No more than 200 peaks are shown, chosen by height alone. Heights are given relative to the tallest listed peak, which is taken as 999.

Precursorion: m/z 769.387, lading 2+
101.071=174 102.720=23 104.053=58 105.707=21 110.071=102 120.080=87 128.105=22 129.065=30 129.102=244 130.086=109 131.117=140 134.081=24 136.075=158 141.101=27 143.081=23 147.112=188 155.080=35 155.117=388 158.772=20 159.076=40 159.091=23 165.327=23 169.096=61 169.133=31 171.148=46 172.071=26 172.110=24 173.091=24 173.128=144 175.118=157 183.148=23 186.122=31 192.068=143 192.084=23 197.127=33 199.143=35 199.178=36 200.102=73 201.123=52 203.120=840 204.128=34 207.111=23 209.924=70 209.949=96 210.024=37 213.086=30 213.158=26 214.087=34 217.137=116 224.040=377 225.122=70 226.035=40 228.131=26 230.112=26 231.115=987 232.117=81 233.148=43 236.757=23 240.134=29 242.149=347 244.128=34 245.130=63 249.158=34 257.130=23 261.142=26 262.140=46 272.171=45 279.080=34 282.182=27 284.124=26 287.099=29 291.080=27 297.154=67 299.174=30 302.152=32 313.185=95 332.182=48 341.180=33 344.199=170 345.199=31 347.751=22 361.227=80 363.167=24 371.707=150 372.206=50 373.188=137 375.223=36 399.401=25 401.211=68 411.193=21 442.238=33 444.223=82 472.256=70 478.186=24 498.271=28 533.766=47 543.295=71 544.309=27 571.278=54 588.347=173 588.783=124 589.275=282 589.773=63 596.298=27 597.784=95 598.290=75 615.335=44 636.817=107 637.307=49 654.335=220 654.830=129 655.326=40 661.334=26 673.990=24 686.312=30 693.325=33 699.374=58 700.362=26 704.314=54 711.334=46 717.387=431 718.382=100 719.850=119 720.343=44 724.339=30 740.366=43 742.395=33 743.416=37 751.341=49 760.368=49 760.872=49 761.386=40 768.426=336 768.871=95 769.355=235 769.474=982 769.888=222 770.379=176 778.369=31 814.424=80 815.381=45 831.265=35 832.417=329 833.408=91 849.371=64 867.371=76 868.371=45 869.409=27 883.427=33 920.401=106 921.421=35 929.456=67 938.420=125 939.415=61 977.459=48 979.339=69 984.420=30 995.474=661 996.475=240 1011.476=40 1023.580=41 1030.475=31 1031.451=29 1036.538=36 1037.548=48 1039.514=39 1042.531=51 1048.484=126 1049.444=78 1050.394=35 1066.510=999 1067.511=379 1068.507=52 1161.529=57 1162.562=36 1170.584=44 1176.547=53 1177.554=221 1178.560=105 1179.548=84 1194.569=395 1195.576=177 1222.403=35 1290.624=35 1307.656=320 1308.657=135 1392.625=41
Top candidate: VMLQAYDEGRLDK - confident, 99%
Modified residues: none
Explained intensity: 54%
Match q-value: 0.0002
Observed mass: 1536.759 Da
Stretches of unproven order: G9-R10
Annotated peaks:
- 101.071: immonium Q
- 104.053: immonium M
- 129.102: y1-H2O
- 130.086: y1-NH3
- 136.075: immonium Y
- 147.112: y1
- 200.102: int. QA
- 203.120: a2
- 217.137: int. ML-CO
- 231.115: b2
- 232.117: b2+i
- 242.149: int. LQ
- 244.128: y2-H2O
- 245.130: int. ML
- 262.140: y2
- 313.185: int. LQA
- 344.199: b3
- 345.199: b3+i
- 363.167: int. QAY
- 373.188: int. MLQ
- 375.223: y3
- 442.238: int. GRLD
- 444.223: int. MLQA
- 472.256: b4
- 533.766: y9(2+)
- 543.295: b5
- 588.347: y5
- 588.783: y10-H2O(2+)
- 589.275: y10-NH3(2+)
- 589.773: y10-NH3(2+)+i
- 597.784: y10(2+)
- 598.290: y10(2+)+i
- 654.335: y11(2+)
- 699.374: y6-H2O
- 700.362: y6-NH3
- 711.334: y12-NH3(2+)
- 717.387: y6
- 719.850: y12(2+)
- 815.381: y7-NH3
- 832.417: y7
- 977.459: y8-H2O
- 995.474: y8
- 996.475: y8+i
- 1066.510: y9
- 1067.511: y9+i
- 1068.507: y9+2i
- 1176.547: y10-H2O
- 1177.554: y10-NH3
- 1178.560: y10-NH3+i
- 1194.569: y10
- 1195.576: y10+i
- 1290.624: y11-NH3
- 1307.656: y11
- 1308.657: y11+i

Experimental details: The peptides result from digestion with trypsin. Instrument for these spectra: Q Exactive HF.